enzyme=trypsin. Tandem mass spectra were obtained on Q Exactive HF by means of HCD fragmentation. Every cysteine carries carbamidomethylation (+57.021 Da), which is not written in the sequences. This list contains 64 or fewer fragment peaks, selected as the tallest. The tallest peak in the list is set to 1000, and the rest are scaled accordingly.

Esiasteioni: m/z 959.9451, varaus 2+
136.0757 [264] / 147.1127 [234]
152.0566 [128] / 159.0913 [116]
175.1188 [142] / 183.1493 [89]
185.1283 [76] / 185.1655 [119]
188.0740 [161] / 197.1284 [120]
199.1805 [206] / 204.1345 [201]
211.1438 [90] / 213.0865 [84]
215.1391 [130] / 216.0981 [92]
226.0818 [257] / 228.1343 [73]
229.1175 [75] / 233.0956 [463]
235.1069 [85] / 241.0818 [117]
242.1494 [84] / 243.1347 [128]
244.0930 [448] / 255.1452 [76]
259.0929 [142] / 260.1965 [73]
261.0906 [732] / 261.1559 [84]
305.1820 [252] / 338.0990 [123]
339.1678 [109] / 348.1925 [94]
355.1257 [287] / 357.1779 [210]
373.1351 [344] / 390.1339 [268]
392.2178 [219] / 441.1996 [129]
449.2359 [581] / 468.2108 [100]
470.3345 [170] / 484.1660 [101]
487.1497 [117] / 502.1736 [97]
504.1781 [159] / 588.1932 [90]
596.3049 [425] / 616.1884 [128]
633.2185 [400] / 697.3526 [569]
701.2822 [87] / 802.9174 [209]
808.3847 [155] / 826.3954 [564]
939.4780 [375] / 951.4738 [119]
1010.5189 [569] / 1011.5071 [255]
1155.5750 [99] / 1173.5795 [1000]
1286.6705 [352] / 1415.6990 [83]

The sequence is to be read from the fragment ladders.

Neutral mass 1917.876 Da (precursor m/z 959.9451, 2+).

y series, C-terminal end first, starting from the mass of water plus a proton (19.018):
y1 147.1127: +128.0949 = K
y2 204.1345: +57.0218 = G
y3 305.1820: +101.0475 = T
y4 392.2178: +87.0358 = S
y5 449.2359: +57.0181 = G
y6 596.3049: +147.0690 = F
y7 697.3526: +101.0477 = T
y8 826.3954: +129.0428 = E
y9 939.4780: +113.0826 = L/I
y10 1010.5189: +71.0409 = A
y11 1173.5795: +163.0606 = Y
y12 1286.6705: +113.0910 = L/I
y13 1415.6990: +129.0285 = E
From the last y ion to the whole peptide (MH+): 503.18 = an unassigned stretch

b series, N-terminal end first, starting from the mass of a proton (1.007):
b2 261.0906: +260.0833 = a gap that fits E + M (order open)
b3 390.1339: +129.0433 = E
b4 504.1781: +114.0442 = N
b5 633.2185: +129.0404 = E

Sequence with mass gaps: [260.0833 Da]ENELYALETFGSTGK. Each L may be isoleucine.

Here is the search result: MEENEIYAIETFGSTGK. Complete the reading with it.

260.0833: ME, 260.083 by calculation
The peptide's calculated mass is 1917.867 Da.

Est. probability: 99%
Ions assigned: y1 = 147.1127, y2 = 204.1345, y3 = 305.1820, y4 = 392.2178, y5 = 449.2359, y6 = 596.3049, y7 = 697.3526, y8 = 826.3954, y9 = 939.4780, y10 = 1010.5189, y11 = 1173.5795, y12 = 1286.6705, y13 = 1415.6990, b2 = 261.0906, b3 = 390.1339, b4 = 504.1781, b5 = 633.2185, y8-H2O = 808.3847, y11-H2O = 1155.5750, b4-NH3 = 487.1497, b5-NH3 = 616.1884, a2 = 233.0956, internal AI = 185.1283, internal EI-CO = 215.1391, internal EN-CO = 216.0981, internal EN-H2O = 226.0818, internal YA = 235.1069, internal EE-H2O = 241.0818, internal EI = 243.1347, internal EN = 244.0930, internal EE = 259.0929, internal NEI-H2O = 339.1678, internal IYA = 348.1925, internal EEN-H2O = 355.1257, internal NEI = 357.1779, internal EEN = 373.1351, imm(Y) = 136.0757